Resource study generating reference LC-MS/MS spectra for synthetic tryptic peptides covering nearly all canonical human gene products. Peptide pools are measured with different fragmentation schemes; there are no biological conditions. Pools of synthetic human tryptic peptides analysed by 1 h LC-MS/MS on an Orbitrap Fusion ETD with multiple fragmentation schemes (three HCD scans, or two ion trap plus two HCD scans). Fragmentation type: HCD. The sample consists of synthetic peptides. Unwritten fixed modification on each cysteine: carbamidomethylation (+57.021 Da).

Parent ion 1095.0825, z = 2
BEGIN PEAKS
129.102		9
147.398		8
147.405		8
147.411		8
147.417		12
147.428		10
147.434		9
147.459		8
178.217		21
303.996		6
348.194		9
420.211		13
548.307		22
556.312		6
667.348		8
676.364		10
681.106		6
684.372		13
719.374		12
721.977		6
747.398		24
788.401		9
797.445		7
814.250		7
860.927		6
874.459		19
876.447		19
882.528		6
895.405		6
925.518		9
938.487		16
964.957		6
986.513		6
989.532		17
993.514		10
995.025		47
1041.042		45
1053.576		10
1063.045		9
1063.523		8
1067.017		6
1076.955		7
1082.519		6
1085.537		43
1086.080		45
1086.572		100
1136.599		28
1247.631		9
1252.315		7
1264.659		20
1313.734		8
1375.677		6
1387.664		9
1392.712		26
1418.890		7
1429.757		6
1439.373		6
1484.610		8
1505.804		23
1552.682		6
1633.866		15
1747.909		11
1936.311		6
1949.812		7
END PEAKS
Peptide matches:
- VTLQNQLQQFLEAQKSEGK	99%
PTMs: none; Precursor mass error: +0.8 ppm; Explained intensity: 60%; Measured neutral mass: 2188.150 Da; Residues the ladder does not order: V1-T2, S16-E17, G18-K19
Identified fragments:
BEGIN PEAKS
129.102		9 <y1-H2O>
147.398		8 <?>
147.405		8 <?>
147.411		8 <?>
147.417		12 <?>
147.428		10 <?>
147.434		9 <?>
147.459		8 <?>
178.217		21 <?>
303.996		6 <?>
348.194		9 <?>
420.211		13 <y4>
548.307		22 <y5>
556.312		6 <b5>
667.348		8 <b6-NH3>
676.364		10 <y6>
681.106		6 <?>
684.372		13 <b6>
719.374		12 <?>
721.977		6 <?>
747.398		24 <y7>
788.401		9 <?>
797.445		7 <?>
814.250		7 <?>
860.927		6 <?>
874.459		19 <y15 2+>
876.447		19 <y8>
882.528		6 <?>
895.405		6 <?>
925.518		9 <b8>
938.487		16 <y16 2+>
964.957		6 <?>
986.513		6 <y17-NH3 2+>
989.532		17 <y9>
993.514		10 <b17 2+>
995.025		47 <y17 2+>
1041.042		45 <?>
1053.576		10 <b9>
1063.045		9 <?>
1063.523		8 <?>
1067.017		6 <?>
1076.955		7 <?>
1082.519		6 <?>
1085.537		43 <?>
1086.080		45 <prec-H2O 2+>
1086.572		100 <prec-NH3 2+>
1136.599		28 <y10>
1247.631		9 <y11-NH3>
1252.315		7 <?>
1264.659		20 <y11>
1313.734		8 <b11>
1375.677		6 <?>
1387.664		9 <?>
1392.712		26 <y12>
1418.890		7 <?>
1429.757		6 <?>
1439.373		6 <?>
1484.610		8 <?>
1505.804		23 <y13>
1552.682		6 <?>
1633.866		15 <y14>
1747.909		11 <y15>
1936.311		6 <?>
1949.812		7 <?>
END PEAKS